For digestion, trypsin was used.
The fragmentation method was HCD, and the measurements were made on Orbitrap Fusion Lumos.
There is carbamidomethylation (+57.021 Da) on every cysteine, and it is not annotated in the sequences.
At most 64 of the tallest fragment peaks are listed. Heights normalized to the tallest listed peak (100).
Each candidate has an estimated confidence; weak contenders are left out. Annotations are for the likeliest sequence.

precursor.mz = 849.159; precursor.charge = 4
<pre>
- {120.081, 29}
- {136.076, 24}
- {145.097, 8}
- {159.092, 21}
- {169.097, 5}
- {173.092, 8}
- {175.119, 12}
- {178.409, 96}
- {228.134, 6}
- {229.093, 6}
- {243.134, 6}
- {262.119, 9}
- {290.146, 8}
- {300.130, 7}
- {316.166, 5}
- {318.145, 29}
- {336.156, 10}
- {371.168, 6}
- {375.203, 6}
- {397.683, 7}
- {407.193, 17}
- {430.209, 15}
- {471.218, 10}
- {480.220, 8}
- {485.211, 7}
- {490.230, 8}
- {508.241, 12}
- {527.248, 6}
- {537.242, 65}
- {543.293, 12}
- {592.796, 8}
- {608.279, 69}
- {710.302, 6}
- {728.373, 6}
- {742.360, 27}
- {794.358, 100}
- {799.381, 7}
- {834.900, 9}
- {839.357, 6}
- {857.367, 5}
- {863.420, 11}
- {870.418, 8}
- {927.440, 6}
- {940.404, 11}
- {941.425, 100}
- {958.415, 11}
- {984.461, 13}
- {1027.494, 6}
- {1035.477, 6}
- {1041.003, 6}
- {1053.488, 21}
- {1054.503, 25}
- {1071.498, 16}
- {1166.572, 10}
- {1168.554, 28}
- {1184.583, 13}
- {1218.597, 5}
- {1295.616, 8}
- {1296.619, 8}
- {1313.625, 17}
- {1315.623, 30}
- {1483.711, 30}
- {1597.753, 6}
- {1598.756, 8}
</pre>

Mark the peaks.
175.119 y1 | 290.146 y2 | 480.220 y3 | 537.242 y4 | 608.279 y5 | 794.358 y6 | 397.683 y6^2 | 941.425 y7 | 471.218 y7^2 | 1054.503 y8 | 1168.554 y9 | 1315.623 y10 | 1483.711 y12 | 742.360 y12^2 | 1597.753 y13 | 799.381 y13^2 | 834.900 y14^2 | 870.418 y15^2 | 927.440 y16^2 | 984.461 y17^2 | 1041.003 y18^2 | 173.092 b2 | 336.156 b3 | 407.193 b4 | 508.241 b5 | 710.302 b7 | 857.367 b8 | 958.415 b9 | 1071.498 b10 | 1184.583 b11 | 1313.625 b12 | 318.145 b3-H2O | 490.230 b5-H2O | 839.357 b8-H2O | 940.404 b9-H2O | 1053.488 b10-H2O | 1166.572 b11-H2O | 1295.616 b12-H2O | 145.097 a2 | 169.097 internal PA | 228.134 internal LN | 229.093 internal NN | 243.134 internal LE | 262.119 internal FN | 300.130 internal NNA | 316.166 internal PAF | 371.168 internal NNAA | 375.203 internal FNL | 430.209 internal NPAF | 543.293 internal PAFNL | 120.081 imm(F) | 136.076 imm(Y) | 159.092 imm(W) | 1296.619 b12-H2O 13C | 1598.756 y13 13C

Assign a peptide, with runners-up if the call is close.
{"ATYATSDFTLLELNNAANPAFNLFWAGW[+3.9949]DR": "90%"}

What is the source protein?
Protease 1 (P15636, Achromobacter lyticus), residues 312 to 341.